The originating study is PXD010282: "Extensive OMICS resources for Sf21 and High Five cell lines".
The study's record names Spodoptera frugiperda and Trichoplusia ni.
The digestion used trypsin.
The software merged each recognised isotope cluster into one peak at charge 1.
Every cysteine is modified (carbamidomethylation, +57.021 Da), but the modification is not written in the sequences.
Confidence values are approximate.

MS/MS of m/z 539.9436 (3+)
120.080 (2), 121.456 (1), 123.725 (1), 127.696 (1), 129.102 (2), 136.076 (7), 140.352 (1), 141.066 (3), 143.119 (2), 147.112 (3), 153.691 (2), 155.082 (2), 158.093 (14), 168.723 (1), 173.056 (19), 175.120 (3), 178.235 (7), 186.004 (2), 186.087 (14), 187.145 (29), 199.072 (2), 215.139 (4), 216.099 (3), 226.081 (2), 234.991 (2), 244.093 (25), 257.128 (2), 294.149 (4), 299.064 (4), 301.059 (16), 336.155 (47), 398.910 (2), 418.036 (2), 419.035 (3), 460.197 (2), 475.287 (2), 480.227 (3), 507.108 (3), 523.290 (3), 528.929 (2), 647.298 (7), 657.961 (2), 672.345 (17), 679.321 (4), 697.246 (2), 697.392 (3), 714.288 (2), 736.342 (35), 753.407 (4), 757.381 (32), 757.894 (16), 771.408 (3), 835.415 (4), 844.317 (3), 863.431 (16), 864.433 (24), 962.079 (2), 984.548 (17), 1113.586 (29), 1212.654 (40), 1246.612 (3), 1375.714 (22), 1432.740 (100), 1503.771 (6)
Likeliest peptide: NAGYVEMRPGSPLAR
Est. probability: 99%
Mods: none
Molecular formula: C69H112N22O21S
Error: -0.2 ppm
Matched intensity: 41%
Cleavages seen: 8 of 14
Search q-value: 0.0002
Protein match: Insulin receptor substrate 1 (LOC113497656, A0A7E5VXQ7)
Protein positions: 637-651
Organism: Trichoplusia ni
Precursor neutral mass: 1616.809 Da
Peak identities: Imm-Y 136.076 | internal PG 155.082 | a2 158.093 | y1 175.120 | b2 186.087 | b3-NH3 226.081 | internal PGSPLA 523.290 | y7 697.392 | y9 984.548 | y10 1113.586 | y11 1212.654 | y12 1375.714 | y13 1432.740 | y14 1503.771